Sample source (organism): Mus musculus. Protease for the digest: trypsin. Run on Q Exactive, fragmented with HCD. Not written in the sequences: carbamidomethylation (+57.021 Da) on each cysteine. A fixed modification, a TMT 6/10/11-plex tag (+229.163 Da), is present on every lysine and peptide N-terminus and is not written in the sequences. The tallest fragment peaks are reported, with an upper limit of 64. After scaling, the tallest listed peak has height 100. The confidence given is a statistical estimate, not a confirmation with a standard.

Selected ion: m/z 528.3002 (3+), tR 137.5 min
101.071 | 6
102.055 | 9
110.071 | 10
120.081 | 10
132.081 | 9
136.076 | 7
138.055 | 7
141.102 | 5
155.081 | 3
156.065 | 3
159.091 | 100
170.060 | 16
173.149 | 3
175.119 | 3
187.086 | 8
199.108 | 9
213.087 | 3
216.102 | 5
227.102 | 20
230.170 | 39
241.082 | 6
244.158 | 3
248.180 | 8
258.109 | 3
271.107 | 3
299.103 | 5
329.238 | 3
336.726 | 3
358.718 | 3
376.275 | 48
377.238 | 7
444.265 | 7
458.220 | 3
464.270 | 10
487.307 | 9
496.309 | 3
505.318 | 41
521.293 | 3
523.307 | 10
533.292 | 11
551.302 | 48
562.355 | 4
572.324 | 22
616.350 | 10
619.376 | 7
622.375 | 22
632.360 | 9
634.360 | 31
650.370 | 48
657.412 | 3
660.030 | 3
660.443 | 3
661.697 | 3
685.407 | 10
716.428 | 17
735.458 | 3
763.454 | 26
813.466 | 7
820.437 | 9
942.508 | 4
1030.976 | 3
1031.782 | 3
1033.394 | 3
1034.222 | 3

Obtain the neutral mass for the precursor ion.
1581.879 Da, found by subtracting 1.00728 from the m/z and multiplying the difference by 3.

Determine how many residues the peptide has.
It contains 9 residues.

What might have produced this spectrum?
FSSVLWEEK (prob. 0.99)

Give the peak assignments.
102.055 = imm. E, 120.081 = imm. F, 159.091 = imm. W, 230.170 = whole tag, 244.158 = y2-H2O++, 376.275 = y1, 377.238 = b1, 464.270 = b2, 487.307 = y2-H2O, 505.318 = y2, 523.307 = a3, 533.292 = b3-H2O, 551.302 = b3, 616.350 = y3-H2O, 622.375 = a4, 632.360 = b4-H2O, 634.360 = y3, 650.370 = b4, 735.458 = a5, 763.454 = b5, 820.437 = y4

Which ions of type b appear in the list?
b1, b2, b3, b4 and b5.

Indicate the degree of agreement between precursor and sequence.
The deviation from the calculated m/z of 528.3009 is -1.3 ppm.

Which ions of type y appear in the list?
y1, y2, y3 and y4.

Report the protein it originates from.
Dehydrogenase/reductase SDR family member 4 (Dhrs4, Q99LB2), residues 220 to 228.